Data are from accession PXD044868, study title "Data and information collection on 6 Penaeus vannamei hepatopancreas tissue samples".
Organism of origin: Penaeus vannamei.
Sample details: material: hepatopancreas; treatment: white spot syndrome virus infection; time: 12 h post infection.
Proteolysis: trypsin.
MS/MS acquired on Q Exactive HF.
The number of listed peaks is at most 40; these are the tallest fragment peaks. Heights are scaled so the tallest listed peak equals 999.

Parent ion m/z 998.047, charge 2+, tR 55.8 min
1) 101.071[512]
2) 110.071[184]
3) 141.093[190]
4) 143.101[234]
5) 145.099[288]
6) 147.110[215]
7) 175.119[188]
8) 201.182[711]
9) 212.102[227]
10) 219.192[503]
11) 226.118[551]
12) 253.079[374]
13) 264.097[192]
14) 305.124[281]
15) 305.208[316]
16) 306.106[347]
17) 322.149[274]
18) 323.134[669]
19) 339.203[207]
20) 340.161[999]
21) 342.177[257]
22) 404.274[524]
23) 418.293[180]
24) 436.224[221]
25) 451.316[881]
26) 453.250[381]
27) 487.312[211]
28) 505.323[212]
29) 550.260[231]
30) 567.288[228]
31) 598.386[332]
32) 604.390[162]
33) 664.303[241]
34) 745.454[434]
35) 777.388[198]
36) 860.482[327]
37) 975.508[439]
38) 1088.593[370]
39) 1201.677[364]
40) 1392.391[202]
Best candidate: NPQLNNLLIDDFFK(itraq8) - 0.99
Molecular formula: C85[13C]7H143N22[15N]O26; Calculated monoisotopic mass: 1994.0780 Da; Share of listed intensity explained: 59%; Protein match: 6-phosphogluconate dehydrogenase, decarboxylating (C7M84_002841, A0A423TPQ2); Position in protein: 399-412; Residues the ladder does not order: N1-P2, N6-L7
Matched peaks:
340.16 b3+
451.32 y1+
323.13 b3-NH3+
226.12 internal PQ
101.07 immonium Q
975.51 y5+
745.45 y3+
453.25 b4+
1088.59 y6+
1201.68 y7+
598.39 y2+
860.48 y4+
322.15 b3-H2O+
342.18 internal LNN
664.30 b6-NH3+
550.26 b5-NH3+
567.29 b5+
212.10 b2+
339.20 internal PQL
777.39 b7-NH3+